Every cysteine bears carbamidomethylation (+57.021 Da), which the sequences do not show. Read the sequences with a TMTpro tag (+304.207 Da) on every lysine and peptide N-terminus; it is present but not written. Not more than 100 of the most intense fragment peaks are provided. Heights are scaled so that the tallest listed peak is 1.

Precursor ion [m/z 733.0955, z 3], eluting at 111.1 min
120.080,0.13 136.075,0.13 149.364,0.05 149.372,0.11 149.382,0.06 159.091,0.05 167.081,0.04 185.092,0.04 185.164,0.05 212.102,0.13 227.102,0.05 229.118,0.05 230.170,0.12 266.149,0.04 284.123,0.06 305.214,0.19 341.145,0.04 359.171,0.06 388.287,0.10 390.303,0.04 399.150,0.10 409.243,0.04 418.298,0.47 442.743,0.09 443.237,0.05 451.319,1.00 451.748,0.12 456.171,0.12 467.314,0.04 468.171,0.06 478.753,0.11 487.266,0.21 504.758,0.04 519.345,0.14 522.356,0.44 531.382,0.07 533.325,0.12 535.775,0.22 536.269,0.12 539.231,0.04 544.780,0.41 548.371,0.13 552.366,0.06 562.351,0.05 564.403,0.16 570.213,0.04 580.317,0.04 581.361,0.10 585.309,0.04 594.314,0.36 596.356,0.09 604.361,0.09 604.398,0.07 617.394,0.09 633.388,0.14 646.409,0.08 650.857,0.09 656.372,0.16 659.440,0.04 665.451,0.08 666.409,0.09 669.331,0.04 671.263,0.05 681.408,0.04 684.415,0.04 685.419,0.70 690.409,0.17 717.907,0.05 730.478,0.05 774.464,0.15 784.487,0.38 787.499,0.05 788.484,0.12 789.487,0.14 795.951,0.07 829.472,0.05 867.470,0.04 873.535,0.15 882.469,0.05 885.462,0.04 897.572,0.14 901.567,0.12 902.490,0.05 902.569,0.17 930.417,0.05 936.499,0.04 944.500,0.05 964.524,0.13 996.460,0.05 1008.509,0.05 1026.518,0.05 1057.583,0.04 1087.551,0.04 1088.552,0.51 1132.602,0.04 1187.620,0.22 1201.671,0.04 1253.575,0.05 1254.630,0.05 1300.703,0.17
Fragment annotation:
136.08 imm Y
284.12 internal PDA
305.21 cleaved tag
341.15 internal GPDA
390.30 a1
399.15 internal PDAD
418.30 b1
451.32 y1
519.35 b2
522.36 y2
604.36 y8-NH3^2
633.39 b3
685.42 y3
690.41 b4
784.49 y4
885.46 b6-NH3
897.57 y5
902.49 b6
1088.55 b8
1187.62 b9
1300.70 b10
Possible identities:
1. ITNGPDADVLIVYAK (very strong, 99%)
Molecular formula: C88[13C]14H167N19[15N]4O29; Calculated monoisotopic mass: 2196.2651 Da; Matched intensity: 43%; Bonds covered: 12 of 14; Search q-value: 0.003; Source protein: Isovaleryl-CoA dehydrogenase, mitochondrial (IVD, P26440); Taxon: Homo sapiens; Neutral mass: 2196.265 Da; Cleavage: one end was not made by the enzyme; Order not fixed by the main ion series: P5-D6, A7-D8

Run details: The sample is from Homo sapiens. Experimental condition: strain: GSC456; material: glioblastoma stem cells; health: glioblastoma; fraction: 04. Cleaved with trypsin. Recorded with HCD fragmentation (instrument: Orbitrap Fusion Lumos).